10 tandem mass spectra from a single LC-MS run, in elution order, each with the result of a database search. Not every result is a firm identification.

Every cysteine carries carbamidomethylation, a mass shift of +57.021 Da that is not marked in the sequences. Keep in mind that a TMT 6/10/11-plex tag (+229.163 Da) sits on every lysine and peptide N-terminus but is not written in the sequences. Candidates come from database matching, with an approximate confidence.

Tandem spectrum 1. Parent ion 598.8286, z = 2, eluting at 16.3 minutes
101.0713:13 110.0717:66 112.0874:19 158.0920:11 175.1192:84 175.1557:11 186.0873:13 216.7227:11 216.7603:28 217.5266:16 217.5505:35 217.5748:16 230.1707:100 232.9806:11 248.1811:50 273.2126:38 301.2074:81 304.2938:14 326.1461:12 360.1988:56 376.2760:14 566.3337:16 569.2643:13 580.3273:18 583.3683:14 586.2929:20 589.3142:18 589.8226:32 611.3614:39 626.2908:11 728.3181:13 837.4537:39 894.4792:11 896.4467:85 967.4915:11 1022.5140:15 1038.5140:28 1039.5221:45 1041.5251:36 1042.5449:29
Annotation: no assignments
Putative peptide: no peptide assigned

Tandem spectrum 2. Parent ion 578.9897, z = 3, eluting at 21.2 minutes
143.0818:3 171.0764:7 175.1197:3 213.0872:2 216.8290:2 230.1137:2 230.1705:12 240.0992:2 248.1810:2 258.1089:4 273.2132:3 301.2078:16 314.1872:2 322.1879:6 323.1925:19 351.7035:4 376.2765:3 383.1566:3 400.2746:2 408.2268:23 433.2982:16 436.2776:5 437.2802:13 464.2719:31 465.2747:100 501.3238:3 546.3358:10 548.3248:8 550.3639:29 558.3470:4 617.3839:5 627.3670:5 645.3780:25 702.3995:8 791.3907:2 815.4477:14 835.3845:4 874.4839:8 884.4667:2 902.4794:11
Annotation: no assignments
Putative peptide: unknown

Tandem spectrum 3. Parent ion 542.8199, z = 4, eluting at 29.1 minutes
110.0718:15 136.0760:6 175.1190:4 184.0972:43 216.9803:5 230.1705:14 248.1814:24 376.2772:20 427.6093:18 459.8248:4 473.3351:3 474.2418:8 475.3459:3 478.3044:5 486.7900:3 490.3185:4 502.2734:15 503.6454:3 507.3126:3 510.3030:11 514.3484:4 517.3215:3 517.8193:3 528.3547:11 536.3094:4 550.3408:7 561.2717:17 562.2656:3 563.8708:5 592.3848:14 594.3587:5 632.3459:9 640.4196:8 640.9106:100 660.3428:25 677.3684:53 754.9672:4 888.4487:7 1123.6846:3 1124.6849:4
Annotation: no assignments
Putative peptide: none found

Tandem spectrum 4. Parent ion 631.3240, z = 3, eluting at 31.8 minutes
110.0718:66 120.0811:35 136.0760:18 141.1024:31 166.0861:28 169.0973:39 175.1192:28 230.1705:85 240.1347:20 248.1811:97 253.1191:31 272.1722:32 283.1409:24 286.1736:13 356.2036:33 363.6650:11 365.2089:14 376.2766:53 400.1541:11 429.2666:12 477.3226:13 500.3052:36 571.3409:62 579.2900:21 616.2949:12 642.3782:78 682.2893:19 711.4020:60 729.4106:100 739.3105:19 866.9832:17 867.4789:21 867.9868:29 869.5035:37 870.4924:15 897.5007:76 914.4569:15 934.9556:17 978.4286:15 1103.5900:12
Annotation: no assignments
Putative peptide: none found

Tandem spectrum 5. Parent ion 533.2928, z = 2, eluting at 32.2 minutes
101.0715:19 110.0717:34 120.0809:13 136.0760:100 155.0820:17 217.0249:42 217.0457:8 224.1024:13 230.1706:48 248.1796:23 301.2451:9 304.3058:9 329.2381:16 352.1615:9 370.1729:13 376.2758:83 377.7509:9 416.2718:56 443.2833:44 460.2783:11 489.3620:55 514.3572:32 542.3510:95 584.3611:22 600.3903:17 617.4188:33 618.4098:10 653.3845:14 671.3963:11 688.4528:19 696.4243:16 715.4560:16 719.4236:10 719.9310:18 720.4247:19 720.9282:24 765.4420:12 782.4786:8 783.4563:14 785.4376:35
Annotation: 136.0760 -> Y immonium, 230.1706 -> tag ion, 370.1729 -> PASN internal, 416.2718 -> b2+, 584.3611 -> b4+, 653.3845 -> b5-H2O+, 671.3963 -> b5+, 785.4376 -> b6+
Putative peptide: SVPASNYV - fair
Probable co-eluting peptide: VNVPGSQAQLK [z=3] - 376.2758 -> y1+, 443.2833 -> b2+, 489.3620 -> y2+, 542.3510 -> b3+, 617.4188 -> y3+, 688.4528 -> y4+, 696.4243 -> b5+, 783.4563 -> b6+

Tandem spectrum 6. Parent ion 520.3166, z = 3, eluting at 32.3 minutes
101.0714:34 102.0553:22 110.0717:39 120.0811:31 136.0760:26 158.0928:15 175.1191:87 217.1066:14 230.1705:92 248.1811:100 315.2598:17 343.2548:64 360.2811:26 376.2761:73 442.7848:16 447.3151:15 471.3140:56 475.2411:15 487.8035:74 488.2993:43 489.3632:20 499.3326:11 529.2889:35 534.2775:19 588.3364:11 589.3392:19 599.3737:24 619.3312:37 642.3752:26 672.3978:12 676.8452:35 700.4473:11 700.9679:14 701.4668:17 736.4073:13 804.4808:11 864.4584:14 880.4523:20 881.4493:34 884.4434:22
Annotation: 101.0714 -> Q immonium, 230.1705 -> tag ion, 376.2761 -> y1+, 489.3632 -> y2+, 529.2889 -> b3+, 642.3752 -> b4+, 804.4808 -> y5+
Putative peptide: GNQLISNNIK - fair

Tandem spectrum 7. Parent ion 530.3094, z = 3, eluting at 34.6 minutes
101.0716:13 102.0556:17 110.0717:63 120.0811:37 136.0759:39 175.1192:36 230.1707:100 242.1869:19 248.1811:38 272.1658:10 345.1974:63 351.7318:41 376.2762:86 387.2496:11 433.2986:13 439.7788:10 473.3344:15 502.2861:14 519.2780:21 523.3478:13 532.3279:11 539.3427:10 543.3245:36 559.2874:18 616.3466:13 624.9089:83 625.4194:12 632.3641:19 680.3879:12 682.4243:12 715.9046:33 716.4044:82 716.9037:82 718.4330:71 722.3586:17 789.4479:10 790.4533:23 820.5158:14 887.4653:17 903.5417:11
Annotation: 120.0811 -> F immonium, 230.1707 -> tag ion, 351.7318 -> b2++, 376.2762 -> y1+, 523.3478 -> y2+, 887.4653 -> y5+
Putative peptide: KDGFCFK - tentative

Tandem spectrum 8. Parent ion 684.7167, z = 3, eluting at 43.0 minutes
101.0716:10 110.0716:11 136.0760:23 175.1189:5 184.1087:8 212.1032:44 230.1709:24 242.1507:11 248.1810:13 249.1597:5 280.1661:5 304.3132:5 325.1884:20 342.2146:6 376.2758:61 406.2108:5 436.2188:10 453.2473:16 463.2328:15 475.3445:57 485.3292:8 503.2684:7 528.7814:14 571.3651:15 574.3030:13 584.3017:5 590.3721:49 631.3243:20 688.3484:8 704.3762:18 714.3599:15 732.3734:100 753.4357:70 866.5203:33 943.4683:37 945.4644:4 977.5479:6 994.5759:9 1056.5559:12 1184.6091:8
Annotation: no assignments
Putative peptide: no peptide assigned

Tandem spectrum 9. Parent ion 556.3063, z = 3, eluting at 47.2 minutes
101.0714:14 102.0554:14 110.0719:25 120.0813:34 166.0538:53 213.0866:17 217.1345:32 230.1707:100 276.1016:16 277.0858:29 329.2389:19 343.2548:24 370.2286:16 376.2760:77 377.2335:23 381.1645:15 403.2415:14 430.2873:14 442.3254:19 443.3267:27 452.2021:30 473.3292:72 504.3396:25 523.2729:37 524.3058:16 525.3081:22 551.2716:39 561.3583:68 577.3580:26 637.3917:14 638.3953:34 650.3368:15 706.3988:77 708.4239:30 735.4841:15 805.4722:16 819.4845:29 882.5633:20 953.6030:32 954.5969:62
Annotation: no assignments
Putative peptide: unidentified

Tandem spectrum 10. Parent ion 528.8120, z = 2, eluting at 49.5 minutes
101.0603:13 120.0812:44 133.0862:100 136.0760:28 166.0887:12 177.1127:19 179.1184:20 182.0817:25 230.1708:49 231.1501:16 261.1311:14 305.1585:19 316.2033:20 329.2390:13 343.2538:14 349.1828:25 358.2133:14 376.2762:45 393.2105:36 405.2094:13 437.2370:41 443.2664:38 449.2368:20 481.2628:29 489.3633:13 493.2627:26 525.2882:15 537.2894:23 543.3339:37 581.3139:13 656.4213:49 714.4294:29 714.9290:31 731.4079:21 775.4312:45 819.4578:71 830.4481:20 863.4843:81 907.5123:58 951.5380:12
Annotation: no assignments
Putative peptide: no confident match

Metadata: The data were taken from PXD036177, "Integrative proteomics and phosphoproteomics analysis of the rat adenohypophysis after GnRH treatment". The sample material stems from Rattus norvegicus. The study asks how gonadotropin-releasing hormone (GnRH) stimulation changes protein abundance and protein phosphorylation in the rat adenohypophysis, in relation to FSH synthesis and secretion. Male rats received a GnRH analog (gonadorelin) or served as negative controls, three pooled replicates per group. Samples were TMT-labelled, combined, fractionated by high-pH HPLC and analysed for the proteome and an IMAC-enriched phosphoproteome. Sample conditions: material: adenohypophysis; multiplexed conditions: negative control and GnRH (gonadorelin) treated. The protein sample was treated with trypsin for digestion. Instrument = Q Exactive HF; fragmentation = HCD.